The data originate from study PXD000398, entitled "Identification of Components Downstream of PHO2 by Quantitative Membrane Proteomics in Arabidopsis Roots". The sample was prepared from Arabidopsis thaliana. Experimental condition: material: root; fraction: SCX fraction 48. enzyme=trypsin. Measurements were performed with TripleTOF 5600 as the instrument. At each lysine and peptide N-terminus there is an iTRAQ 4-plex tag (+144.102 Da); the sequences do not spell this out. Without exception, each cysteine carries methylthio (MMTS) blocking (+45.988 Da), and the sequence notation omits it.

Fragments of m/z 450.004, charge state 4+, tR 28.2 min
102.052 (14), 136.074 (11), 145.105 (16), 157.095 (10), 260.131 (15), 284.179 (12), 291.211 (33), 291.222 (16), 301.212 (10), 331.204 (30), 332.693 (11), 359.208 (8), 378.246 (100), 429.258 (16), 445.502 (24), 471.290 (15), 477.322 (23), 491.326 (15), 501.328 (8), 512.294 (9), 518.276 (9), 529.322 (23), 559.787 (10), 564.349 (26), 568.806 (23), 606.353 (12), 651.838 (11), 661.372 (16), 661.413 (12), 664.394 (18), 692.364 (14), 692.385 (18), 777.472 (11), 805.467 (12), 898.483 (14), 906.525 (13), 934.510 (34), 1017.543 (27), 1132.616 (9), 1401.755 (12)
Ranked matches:
- RVEYIETTPSVSK, high
Chemical formula: C74[13C]6H133N19[15N]2O25
Calculated mass: 1795.9923 Da
Cleavages seen: 11 of 12
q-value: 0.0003
Precursor neutral mass: 1795.987 Da
Peak identities: 136.07 (immonium Y), 291.21 (y1), 301.21 (b1), 331.20 (y5++), 378.25 (y2), 445.50 (precursor-H2O++++), 477.32 (y3), 501.33 (a3), 512.29 (b3-NH3), 518.28 (b7++), 529.32 (b3), 564.35 (y4), 568.81 (b8++), 651.84 (b10-H2O++), 661.41 (y5), 664.39 (a4), 692.39 (b4), 777.47 (a5), 805.47 (b5), 934.51 (b6), 1017.54 (b7-H2O), 1401.76 (b11-H2O)